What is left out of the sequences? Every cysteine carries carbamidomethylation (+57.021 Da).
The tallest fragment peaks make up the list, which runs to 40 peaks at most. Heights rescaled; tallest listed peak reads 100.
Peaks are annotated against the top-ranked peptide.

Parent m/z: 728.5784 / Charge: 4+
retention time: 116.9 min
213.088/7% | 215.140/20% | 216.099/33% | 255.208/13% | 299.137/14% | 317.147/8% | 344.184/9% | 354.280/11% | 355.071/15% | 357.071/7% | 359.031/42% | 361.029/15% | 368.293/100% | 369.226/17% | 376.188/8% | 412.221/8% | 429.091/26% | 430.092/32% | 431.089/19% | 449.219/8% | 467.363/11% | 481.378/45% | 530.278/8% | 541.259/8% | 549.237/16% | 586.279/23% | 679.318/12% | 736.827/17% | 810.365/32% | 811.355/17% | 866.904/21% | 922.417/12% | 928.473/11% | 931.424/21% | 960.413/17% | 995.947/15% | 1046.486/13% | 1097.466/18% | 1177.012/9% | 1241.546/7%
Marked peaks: 449.219 (y4), 586.279 (y5 +H), 960.413 (y8 +CVD), 1097.466 (y9 +H), 549.237 (y9(2+)), 679.318 (y11(2+) +FL), 736.827 (y12(2+) +D), 810.365 (y13(2+) +F), 866.904 (y14(2+) +L), 931.424 (y15(2+) +E), 995.947 (y16(2+) +E), 1177.012 (y19(2+) +TCT), 216.099 (b2 +SQ), 317.147 (b3 +T), 922.417 (y15-18(2+)), 299.137 (b3-18), 412.221 (b4-18), 541.259 (b5-18), 215.140 (TL internal), 344.184 (TLE internal), 376.188 (LFD internal)
Peptide: SQTLETCTEELFDFLHCVDHCAAK
ID confidence: 99%
Mods: only the fixed ones
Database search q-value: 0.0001
Observed mass: 2910.284 Da

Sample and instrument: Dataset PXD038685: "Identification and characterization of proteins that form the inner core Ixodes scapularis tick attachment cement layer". Species listed for the study: Ixodes scapularis and Oryctolagus cuniculus. Experimental condition: extract: urea protein extract, trypsin digest. Proteolysis was carried out with trypsin. The mass spectrometer used for acquisition was Q Exactive HF.